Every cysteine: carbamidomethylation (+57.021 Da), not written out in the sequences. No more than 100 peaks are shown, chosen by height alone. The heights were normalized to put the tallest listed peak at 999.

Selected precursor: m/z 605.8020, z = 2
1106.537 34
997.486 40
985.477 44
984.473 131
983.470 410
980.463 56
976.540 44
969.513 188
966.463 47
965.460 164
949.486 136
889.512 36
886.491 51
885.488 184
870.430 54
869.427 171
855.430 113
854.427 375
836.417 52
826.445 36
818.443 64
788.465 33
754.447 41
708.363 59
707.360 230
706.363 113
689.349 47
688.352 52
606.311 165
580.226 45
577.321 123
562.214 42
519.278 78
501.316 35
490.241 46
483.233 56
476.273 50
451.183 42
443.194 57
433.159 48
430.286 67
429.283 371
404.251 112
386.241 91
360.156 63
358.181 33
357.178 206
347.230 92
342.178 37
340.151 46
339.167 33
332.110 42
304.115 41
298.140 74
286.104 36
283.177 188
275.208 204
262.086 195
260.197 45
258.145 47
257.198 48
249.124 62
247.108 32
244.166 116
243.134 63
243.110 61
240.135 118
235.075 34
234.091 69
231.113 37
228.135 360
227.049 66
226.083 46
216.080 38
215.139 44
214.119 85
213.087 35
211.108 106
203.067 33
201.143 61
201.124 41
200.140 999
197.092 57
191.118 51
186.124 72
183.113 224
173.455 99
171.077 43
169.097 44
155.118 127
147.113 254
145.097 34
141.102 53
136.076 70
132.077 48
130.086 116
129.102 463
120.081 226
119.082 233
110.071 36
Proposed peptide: VNQYETESIK - 90%
Formula: C52H83N13O20
Calculated mass: 1209.5877 Da
Backbone bonds with an ion: 8 of 9
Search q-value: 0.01
Species: Fusobacterium nucleatum
Measured neutral mass: 1209.589 Da
Stretches of unproven order: V1-N2
Fragment ions: 129.102 = y1-H2O, 130.086 = y1-NH3, 136.076 = imm Y, 147.113 = y1, 186.124 = a2, 197.092 = b2-NH3, 214.119 = b2, 260.197 = y2, 342.178 = b3, 347.230 = y3, 476.273 = y4, 490.241 = y8-H2O++, 577.321 = y5, 688.352 = y6-H2O, 706.363 = y6, 869.427 = y7, 870.430 = y7 isotope, 980.463 = y8-NH3, 997.486 = y8
Probable co-eluting peptide: NLEFTSDEKK (2+), giving 228.135 = b2, 275.208 = y2, 357.178 = b3, 404.251 = y3, 519.278 = y4, 606.311 = y5, 707.360 = y6, 854.427 = y7, 983.470 = y8

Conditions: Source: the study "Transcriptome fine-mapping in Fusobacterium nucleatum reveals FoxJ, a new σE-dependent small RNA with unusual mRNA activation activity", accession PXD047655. Biological source: Fusobacterium nucleatum subsp. nucleatum ATCC 23726. Recorded for this sample: strain: ATCC 23726; material: cells; genome: NZ_CP028109.1. Proteolysis: trypsin. MS instrument: Orbitrap Fusion | fragmentation: HCD.